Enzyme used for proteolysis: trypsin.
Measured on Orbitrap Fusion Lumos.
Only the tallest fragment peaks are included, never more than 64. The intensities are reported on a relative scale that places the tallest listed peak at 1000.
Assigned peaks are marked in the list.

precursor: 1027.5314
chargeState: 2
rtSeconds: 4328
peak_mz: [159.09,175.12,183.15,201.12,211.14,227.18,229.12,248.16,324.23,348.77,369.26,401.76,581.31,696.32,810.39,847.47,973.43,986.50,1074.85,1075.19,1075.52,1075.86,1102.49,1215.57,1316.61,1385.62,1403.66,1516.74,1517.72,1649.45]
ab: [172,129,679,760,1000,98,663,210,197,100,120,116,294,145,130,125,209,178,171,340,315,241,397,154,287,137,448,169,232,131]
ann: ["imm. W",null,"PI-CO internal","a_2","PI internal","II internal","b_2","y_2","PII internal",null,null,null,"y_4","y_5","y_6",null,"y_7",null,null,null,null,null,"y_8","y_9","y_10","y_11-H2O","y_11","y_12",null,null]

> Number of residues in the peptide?
It has 17 residues.

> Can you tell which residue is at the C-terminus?
That is lysine (K).

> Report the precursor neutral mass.
From (m/z − 1.00728) × 2 we get 2053.048 Da.

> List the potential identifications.
DLVPIISTLEYNDWFTK
Conf.: very strong